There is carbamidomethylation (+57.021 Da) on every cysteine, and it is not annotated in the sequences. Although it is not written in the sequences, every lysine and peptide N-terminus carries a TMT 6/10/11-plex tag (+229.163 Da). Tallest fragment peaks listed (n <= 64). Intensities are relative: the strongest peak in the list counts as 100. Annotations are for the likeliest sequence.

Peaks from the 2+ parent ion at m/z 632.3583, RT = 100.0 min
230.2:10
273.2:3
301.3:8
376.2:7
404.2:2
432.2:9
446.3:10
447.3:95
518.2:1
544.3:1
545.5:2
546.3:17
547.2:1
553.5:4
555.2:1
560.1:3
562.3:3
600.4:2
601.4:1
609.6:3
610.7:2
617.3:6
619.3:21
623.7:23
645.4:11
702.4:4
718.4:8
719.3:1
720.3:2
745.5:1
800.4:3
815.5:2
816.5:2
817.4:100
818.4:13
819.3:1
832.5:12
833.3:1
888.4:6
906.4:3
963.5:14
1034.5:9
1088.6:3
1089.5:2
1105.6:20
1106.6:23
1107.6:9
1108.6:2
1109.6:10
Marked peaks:
m/z 273.2: a1
m/z 301.3: b1
m/z 376.2: y1
m/z 404.2: a2
m/z 432.2: b2
m/z 447.3: y2
m/z 546.3: b3
m/z 547.2: b3 iso1
m/z 562.3: y3
m/z 617.3: a4
m/z 619.3: y4
m/z 623.7: parent-H2O++
m/z 645.4: b4
m/z 702.4: b5
m/z 718.4: y5
m/z 719.3: y5 iso1
m/z 800.4: b6-NH3
m/z 817.4: b6
m/z 818.4: b6 iso1
m/z 832.5: y6
m/z 833.3: y6 iso1
m/z 888.4: b7
m/z 963.5: y7
Call: AMNVGDAK
Certainty: very high, 99%
Modified residues: only the fixed ones | Molecular formula: C48[13C]8H96N12[15N]2O16S | Theoretical neutral mass: 1262.7059 Da | Mass error: -3.0 ppm | Explained intensity: 74% | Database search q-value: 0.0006 | From protein: Catechol O-methyltransferase (Comt, P22734) | Position in protein: 82-89 | Protein's organism: Rattus norvegicus | Observed mass: 1262.702 Da | Termini: one end was not made by the enzyme | Order not shown by the fragments: none

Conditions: Sample organism: Rattus norvegicus. The protease used was trypsin. How were the spectra acquired? On Orbitrap Fusion Lumos, using CID. Expect fragment mass errors of up to 0.5 m/z.